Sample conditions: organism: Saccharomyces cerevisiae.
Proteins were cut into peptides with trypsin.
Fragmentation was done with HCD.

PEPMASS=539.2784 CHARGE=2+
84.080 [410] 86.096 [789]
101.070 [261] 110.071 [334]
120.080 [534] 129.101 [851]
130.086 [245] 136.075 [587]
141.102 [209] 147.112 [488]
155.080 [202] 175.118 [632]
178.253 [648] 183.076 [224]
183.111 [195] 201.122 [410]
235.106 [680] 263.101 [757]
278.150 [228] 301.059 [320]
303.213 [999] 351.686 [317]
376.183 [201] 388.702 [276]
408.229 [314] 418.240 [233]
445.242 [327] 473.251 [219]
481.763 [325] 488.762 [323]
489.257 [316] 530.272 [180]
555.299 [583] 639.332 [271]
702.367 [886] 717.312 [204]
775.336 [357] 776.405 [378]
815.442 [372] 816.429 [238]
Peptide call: DFLFHDKR [confident]
Molecular formula: C50H72N14O13 | Calculated monoisotopic mass: 1076.5403 Da | Mass error: +1.8 ppm | Intensity explained: 57% | Cleavages seen: 7 of 7 | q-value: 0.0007
Peak identities: {"175.118": "y1", "303.213": "y2", "418.240": "y3", "555.299": "y4", "278.150": "y4++", "702.367": "y5", "351.686": "y5++", "815.442": "y6", "408.229": "y6++", "481.763": "y7++", "263.101": "b2", "376.183": "b3", "775.336": "b6", "473.251": "y7-NH3++", "235.106": "a2", "530.272": "prec-H2O++", "84.080": "Imm-K-NH3", "86.096": "Imm-L/I", "110.071": "Imm-H", "120.080": "Imm-F"}